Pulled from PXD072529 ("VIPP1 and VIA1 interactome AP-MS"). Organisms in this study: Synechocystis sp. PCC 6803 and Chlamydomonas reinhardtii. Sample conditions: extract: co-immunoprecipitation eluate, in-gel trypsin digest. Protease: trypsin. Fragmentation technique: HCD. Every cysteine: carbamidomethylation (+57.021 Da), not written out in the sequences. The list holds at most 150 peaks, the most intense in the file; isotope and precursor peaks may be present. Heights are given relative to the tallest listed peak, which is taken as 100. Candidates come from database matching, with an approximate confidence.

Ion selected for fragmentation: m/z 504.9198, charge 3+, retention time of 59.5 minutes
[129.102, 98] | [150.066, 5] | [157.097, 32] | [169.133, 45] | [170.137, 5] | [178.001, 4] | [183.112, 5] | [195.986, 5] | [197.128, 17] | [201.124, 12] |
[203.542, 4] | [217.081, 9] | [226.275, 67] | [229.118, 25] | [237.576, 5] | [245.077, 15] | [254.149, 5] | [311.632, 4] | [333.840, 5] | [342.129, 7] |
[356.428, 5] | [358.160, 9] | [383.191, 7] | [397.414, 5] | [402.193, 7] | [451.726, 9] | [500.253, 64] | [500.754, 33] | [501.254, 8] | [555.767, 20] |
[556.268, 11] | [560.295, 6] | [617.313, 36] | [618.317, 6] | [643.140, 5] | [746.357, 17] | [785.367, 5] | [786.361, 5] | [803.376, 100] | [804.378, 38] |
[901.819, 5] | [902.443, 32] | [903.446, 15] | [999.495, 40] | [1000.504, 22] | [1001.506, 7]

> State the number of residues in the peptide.
14 residues long.

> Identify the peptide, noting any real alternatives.
GVLDEPVGEGTHFR
ID confidence: 99%

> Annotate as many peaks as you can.
m/z 129.102: a2
m/z 157.097: b2
m/z 169.133: PV-CO internal
m/z 170.137: PV-CO internal isotope
m/z 197.128: PV internal
m/z 201.124: LD-CO internal
m/z 217.081: DE-CO internal
m/z 229.118: LD internal
m/z 245.077: DE internal
m/z 254.149: PVG internal
m/z 342.129: DEP internal
m/z 358.160: LDE internal
m/z 383.191: EPVG internal
m/z 402.193: y7++
m/z 451.726: y8++
m/z 500.253: y9++
m/z 500.754: y9++ isotope
m/z 501.254: y9++ 2nd isotope
m/z 555.767: y10-H2O++
m/z 556.268: y10-H2O++ isotope
m/z 560.295: y4
m/z 617.313: y5
m/z 618.317: y5 isotope
m/z 746.357: y6
m/z 785.367: y7-H2O
m/z 803.376: y7
m/z 804.378: y7 isotope
m/z 902.443: y8
m/z 903.446: y8 isotope
m/z 999.495: y9
m/z 1000.504: y9 isotope
m/z 1001.506: y9 2nd isotope